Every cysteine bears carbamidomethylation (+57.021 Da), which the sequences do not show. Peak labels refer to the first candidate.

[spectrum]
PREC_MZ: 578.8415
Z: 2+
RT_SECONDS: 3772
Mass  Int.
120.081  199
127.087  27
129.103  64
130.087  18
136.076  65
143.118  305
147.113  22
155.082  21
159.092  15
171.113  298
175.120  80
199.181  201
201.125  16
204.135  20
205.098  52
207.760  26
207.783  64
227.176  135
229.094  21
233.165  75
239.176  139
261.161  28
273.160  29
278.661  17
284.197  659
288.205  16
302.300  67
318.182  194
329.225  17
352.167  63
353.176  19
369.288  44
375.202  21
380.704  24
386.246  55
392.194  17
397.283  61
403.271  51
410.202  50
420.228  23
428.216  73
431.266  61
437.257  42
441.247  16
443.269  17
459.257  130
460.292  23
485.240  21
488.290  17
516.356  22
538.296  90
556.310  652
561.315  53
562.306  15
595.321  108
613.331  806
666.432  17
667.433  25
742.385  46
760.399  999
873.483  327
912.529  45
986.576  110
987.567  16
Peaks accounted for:
y1: 147.11
y2: 204.14
y5: 459.26
y6: 556.31
y6^2: 278.66
y7: 613.33
y8: 760.40
y8^2: 380.70
y9: 873.48
y10: 986.58
b2: 171.11
b3: 284.20
b4: 397.28
y1-18: 129.10
y1-17: 130.09
y5-18: 441.25
y6-18: 538.30
y7-18: 595.32
y8-18: 742.39
a2: 143.12
a4: 369.29
int GP-28: 127.09
int GP: 155.08
int IL-28: 199.18
int FG: 205.10
int IL: 227.18
int LF-28: 233.17
int LF: 261.16
int LFG: 318.18
int PPGTG: 410.20
int LLFG: 431.27
immonium F: 120.08
Matches:
1. GILLFGPPGTGK [0.99]
PTMs: none; Theoretical neutral mass: 1155.6652 Da; Error: +2.8 ppm; Share of listed intensity explained: 83%; Bond coverage: 8 of 11; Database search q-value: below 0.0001

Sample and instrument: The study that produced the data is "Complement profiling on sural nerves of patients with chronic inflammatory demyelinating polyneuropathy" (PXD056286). organism=Homo sapiens. Recorded for this sample: material: sural nerve. Digestion: trypsin. Fragmentation was carried out by HCD, with Q Exactive HF as the instrument.